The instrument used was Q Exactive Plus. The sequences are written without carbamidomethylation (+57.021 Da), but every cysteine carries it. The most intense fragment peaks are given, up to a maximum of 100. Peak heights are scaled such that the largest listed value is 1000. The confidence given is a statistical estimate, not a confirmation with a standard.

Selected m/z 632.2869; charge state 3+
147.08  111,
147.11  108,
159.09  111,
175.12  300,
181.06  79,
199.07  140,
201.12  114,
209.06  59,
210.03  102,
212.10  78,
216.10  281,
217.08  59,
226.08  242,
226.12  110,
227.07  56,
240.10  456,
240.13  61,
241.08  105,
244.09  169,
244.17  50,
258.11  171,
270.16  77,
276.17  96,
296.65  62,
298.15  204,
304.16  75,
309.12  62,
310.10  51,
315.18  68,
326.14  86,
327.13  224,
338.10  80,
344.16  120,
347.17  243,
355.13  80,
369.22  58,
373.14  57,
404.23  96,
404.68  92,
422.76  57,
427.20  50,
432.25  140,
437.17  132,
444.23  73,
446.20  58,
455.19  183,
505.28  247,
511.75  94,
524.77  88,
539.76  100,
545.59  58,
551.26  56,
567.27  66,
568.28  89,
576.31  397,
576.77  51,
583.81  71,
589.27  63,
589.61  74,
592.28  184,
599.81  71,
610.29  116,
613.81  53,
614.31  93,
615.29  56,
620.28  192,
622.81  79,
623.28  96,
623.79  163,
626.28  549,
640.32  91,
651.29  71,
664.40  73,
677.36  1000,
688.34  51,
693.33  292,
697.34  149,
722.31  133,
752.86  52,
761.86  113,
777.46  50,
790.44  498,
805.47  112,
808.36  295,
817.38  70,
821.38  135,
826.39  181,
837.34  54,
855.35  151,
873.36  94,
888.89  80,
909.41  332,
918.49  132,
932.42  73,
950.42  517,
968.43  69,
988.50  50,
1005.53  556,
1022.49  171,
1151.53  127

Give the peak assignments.
175.12 y1 | 216.10 a2 | 226.08 b2-H2O | 227.07 b2-NH3 | 244.09 b2 | 296.65 y4++ | 304.16 y2 | 347.17 y5++ | 355.13 b3-H2O | 373.14 b3 | 404.68 y6++ | 432.25 y3 | 437.17 b7++ | 446.20 y7-H2O++ | 511.75 y8++ | 551.26 y13+++ | 567.27 y9-H2O++ | 589.27 y14+++ | 589.61 y14+++ 13C | 592.28 y4 | 626.28 precursor-H2O+++ | 640.32 y10++ | 688.34 y11-H2O++ | 693.33 y5 | 697.34 y11++ | 752.86 y12-H2O++ | 761.86 y12++ | 808.36 y6 | 817.38 y13-H2O++ | 826.39 y13++ | 855.35 b7-H2O | 873.36 b7 | 909.41 y7 | 968.43 b8-H2O | 1022.49 y8 | 1151.53 y9

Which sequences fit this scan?
ENEENKELTDTCKER
Estimated confidence: secure, 99%
Also possible: n/a